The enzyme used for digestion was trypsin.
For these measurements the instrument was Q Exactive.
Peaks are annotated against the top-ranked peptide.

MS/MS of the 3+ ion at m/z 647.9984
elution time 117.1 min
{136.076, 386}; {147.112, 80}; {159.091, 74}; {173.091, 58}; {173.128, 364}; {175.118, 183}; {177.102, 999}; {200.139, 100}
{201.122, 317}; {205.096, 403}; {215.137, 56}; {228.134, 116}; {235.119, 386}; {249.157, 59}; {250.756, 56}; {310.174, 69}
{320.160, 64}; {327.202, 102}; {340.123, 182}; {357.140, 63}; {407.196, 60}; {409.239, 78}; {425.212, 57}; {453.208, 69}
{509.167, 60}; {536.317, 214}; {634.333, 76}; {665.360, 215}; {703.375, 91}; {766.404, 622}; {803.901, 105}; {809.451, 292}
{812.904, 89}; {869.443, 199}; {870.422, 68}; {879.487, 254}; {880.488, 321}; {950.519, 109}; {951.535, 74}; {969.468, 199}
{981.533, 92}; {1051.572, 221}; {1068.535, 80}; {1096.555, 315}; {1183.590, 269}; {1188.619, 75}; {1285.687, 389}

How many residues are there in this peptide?
Length: 17 residues.

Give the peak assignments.
175.118 y1, 536.317 y4, 665.360 y5, 766.404 y6, 879.487 y7, 950.519 y8, 1051.572 y9, 1188.619 y10, 1285.687 y11, 812.904 y14 2+, 869.443 y15 2+, 205.096 b2, 634.333 y11-H2O 2+, 803.901 y14-H2O 2+, 177.102 a2, 173.091 int. TA, 215.137 int. IT, 235.119 int. HP, 340.123 int. SDH, 453.208 int. LSDH

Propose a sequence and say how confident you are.
GFLSDHPHTAITETIFR [near certain, 99%]
Likely interfering peptide: LSDTAWTIVYK, 2+, precursor 648.85. Ions: 147.112 y1, 201.122 b2, 310.174 y2, 409.239 y3, 809.451 y6, 880.488 y7, 981.533 y8, 1096.555 y9, 1183.590 y10